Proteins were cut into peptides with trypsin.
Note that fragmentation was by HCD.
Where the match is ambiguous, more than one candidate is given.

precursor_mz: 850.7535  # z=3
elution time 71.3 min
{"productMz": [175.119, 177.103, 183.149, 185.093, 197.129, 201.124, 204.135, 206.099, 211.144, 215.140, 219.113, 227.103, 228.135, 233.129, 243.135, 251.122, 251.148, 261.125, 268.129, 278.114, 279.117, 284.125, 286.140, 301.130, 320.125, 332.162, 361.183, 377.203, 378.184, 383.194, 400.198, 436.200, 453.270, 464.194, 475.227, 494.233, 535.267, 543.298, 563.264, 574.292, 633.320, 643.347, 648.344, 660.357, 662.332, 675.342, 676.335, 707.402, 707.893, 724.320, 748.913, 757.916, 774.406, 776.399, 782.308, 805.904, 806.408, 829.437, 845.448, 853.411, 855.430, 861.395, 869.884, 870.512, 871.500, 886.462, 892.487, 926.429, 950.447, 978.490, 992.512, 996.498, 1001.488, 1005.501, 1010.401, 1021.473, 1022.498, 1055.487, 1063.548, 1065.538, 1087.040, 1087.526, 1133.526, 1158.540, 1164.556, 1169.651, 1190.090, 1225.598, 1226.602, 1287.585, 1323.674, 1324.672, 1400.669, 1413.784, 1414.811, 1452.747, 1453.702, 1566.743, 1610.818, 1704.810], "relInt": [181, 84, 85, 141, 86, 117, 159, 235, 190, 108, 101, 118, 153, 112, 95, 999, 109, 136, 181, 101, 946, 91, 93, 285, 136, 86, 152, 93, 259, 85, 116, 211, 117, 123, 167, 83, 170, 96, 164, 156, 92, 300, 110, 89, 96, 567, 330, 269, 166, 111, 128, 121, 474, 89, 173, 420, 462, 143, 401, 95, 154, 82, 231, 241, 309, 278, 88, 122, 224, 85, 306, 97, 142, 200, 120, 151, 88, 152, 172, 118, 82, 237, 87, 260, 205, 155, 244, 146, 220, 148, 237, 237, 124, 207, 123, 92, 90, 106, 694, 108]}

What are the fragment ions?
[(251.122, "a2"), (278.114, "YGG internal"), (279.117, "b2"), (301.130, "GGW internal"), (377.203, "y3"), (378.184, "b3"), (400.198, "GGWV internal"), (453.270, "PLLE internal"), (464.194, "YGGW internal"), (633.320, "y5"), (805.904, "y14++"), (806.408, "y14++ M+1"), (855.430, "y15++"), (950.447, "y8"), (996.498, "y18-H2O++"), (1005.501, "y18++"), (1021.473, "y9"), (1087.040, "y19++"), (1087.526, "b19++"), (1158.540, "y10"), (1287.585, "y11"), (1400.669, "y12"), (1610.818, "y14")]

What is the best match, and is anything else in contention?
MFVYGGWVPLLEHASTEQQTEK
Confidence: 99%
Competing matches: none in contention

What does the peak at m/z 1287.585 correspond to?
It is y11 at m/z 1287.585: the last 11 residues (EHASTEQQTEK), charge 1+.